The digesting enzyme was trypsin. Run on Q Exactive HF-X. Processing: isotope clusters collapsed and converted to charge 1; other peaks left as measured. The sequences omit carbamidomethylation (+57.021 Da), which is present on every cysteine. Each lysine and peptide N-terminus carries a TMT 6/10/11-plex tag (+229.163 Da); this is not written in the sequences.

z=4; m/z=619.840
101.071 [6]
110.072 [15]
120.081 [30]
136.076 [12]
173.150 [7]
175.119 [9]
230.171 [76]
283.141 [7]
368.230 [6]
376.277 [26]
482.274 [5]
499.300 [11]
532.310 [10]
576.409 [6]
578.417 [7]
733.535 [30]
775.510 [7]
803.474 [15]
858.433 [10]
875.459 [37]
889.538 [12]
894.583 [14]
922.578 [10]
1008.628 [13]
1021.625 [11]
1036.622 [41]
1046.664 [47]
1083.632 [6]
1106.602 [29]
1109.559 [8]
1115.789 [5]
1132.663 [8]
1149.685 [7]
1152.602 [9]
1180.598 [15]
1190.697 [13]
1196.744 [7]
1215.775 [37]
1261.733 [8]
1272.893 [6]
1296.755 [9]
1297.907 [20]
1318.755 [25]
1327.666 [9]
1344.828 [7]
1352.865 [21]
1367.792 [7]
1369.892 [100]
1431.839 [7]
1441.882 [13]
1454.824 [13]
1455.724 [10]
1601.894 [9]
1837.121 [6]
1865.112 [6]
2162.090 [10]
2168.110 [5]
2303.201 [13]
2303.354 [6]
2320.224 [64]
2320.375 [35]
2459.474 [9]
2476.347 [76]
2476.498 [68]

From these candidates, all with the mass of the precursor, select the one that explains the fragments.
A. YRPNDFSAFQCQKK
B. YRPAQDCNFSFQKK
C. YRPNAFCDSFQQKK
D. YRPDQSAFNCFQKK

Best fit: A
Totals of matched b and y ions: 13 for A, 2 for B, 2 for C and 2 for D.

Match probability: 99%
What each peak is:
  376.277 y1
  733.535 y2
  1021.625 y4
  1149.685 y5
  1296.755 y6
  1367.792 y7
  1454.824 y8
  1601.894 y9
  875.459 b5
  1109.559 b7
  1180.598 b8
  1327.666 b9
  1455.724 b10
  1132.663 y5-17
  532.310 b2-17
  858.433 b5-17
  1152.602 a8
  2476.347 parent
  101.071 Q immonium
  120.081 F immonium
  136.076 Y immonium
  230.171 whole tag